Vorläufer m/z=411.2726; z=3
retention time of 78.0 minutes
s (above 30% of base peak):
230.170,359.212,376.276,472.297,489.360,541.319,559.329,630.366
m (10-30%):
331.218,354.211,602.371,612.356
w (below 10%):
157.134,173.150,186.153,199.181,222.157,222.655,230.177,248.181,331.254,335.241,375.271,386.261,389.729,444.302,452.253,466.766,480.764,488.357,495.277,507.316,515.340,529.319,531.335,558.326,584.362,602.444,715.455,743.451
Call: [+229.1629]-ELSAILK[+229.1629] (moderate, 70%); [+229.1629]-EISAILK[+229.1629] (very weak, 30%)
The I/L forms fit the peaks equally well.
Neutral mass: 1230.796 Da
Assigned peaks, assuming the first: 376.276 -> y1, 489.360 -> y2, 602.444 -> y3, 359.212 -> b1, 472.297 -> b2, 559.329 -> b3, 630.366 -> b4, 743.451 -> b5, 541.319 -> b3-H2O, 612.356 -> b4-H2O, 331.218 -> a1, 444.302 -> a2, 531.335 -> a3, 602.371 -> a4, 715.455 -> a5, 230.170 -> tag ion

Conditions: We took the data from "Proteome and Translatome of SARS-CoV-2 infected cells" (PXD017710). Taxonomy: Homo sapiens. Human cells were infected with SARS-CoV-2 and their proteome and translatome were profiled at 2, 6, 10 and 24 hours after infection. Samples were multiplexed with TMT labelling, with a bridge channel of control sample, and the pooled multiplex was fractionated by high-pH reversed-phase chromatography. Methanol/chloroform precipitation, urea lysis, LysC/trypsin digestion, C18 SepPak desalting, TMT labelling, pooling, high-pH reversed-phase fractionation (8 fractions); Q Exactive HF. Recorded for this sample: run type: fraction series; material: cells; fraction: 5. Proteins were digested with trypsin. Recorded with HCD fragmentation (instrument: Q Exactive HF).